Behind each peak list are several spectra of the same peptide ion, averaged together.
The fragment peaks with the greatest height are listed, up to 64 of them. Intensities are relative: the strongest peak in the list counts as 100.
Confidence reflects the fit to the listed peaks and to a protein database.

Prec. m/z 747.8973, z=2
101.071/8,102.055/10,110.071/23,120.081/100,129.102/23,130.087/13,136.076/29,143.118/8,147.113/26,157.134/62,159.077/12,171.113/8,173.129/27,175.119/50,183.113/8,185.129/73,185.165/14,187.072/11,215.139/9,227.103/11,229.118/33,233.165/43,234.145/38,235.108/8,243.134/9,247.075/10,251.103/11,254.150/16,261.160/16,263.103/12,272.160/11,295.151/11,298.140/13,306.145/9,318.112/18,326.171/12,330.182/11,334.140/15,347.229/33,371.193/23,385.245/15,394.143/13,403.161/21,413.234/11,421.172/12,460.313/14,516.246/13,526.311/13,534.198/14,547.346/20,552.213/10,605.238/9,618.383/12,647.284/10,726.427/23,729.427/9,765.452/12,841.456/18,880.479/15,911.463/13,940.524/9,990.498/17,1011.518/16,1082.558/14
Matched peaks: 147.113 -> y1 | 234.145 -> y2 | 347.229 -> y3 | 460.313 -> y4 | 547.346 -> y5 | 618.383 -> y6 | 765.452 -> y7 | 880.479 -> y8 | 1011.518 -> y9 | 1082.558 -> y10 | 185.129 -> b2 | 129.102 -> y1-H2O | 130.087 -> y1-NH3 | 157.134 -> a2 | 272.160 -> a3 | 306.145 -> FAS internal | 318.112 -> AMD internal | 334.140 -> DFA internal | 371.193 -> ADLA internal | 385.245 -> ASIL internal | 394.143 -> MDF internal | 421.172 -> DFAS internal | 120.081 -> imm. F
Leading candidate: LADLAMDFASILSK (confident, 99%)
Mods: none | Formula: C67H111N15O21S | Theoretical neutral mass: 1493.7800 Da | Cleavages seen: 11 of 13 | Source protein: Dipeptide-binding protein (dppA, P23847) | Organism: Escherichia coli

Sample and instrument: The sample originates from Escherichia coli. Fragmentation: HCD.